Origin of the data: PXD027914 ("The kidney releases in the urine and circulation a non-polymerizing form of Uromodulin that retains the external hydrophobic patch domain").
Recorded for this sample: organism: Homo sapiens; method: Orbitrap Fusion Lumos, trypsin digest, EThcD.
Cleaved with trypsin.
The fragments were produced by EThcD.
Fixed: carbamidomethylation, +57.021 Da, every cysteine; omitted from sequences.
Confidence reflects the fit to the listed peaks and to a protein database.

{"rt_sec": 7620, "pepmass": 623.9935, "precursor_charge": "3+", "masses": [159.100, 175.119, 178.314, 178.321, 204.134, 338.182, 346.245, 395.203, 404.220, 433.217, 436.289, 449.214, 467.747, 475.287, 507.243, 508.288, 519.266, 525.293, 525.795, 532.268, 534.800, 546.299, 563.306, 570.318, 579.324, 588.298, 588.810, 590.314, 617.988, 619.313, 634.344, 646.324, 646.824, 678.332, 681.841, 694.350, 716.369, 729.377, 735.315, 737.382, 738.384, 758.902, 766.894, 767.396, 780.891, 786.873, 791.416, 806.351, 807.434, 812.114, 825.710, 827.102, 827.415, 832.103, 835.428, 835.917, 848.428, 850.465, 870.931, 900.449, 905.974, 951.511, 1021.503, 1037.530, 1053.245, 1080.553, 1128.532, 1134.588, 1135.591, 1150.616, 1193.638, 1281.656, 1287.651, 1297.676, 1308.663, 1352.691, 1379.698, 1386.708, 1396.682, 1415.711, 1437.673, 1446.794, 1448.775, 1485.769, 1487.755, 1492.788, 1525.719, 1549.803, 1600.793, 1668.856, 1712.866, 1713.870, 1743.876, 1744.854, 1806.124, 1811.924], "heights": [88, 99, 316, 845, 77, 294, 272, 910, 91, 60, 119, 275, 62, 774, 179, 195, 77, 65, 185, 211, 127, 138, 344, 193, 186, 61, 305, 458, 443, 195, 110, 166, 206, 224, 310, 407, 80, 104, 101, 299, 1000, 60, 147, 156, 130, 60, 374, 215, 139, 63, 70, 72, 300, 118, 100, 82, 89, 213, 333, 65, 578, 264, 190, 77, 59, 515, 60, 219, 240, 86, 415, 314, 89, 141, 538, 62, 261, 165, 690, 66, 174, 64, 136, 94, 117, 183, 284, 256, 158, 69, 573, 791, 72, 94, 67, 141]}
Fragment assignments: y1 = 175.119; y2 = 338.182; y3 = 395.203; y4 = 508.288; y5 = 579.324; y6 = 694.350; y7 = 807.434; y7++ = 404.220; y9 = 1037.530; y9++ = 519.266; y10 = 1150.616; y11 = 1297.676; y14++ = 835.428; z1 = 159.100; z5 = 563.306; z6 = 678.332; z7 = 791.416; z9 = 1021.503; z10 = 1134.588; z11 = 1281.656; z12 = 1396.682; z13 = 1525.719; z14++ = 827.415; z15++ = 870.931; b8++ = 467.747; b9++ = 532.268; b10++ = 588.810; b11++ = 646.324; b12++ = 681.841; b13++ = 738.384; b14++ = 766.894; b15++ = 848.428; c3 = 346.245; c4 = 475.287; c5 = 590.314; c6 = 737.382; c7 = 850.465; c8 = 951.511; c9 = 1080.553; c10 = 1193.638; c11 = 1308.663; c12 = 1379.698; c13 = 1492.788; c14 = 1549.803; c15 = 1712.866; z10+H = 1135.591; b13-H2O++ = 729.377; prec-H2O+++ = 617.988; b11++ M+1 = 646.824; b14++ M+1 = 767.396; c15 M+1 = 1713.870
Best match: LSKEDFLTELDALGYR (very high)
Monoisotopic mass: 1868.9520 Da; Backbone bonds with an ion: 15 of 15; Neutral mass: 1868.959 Da; Order not shown by the fragments: none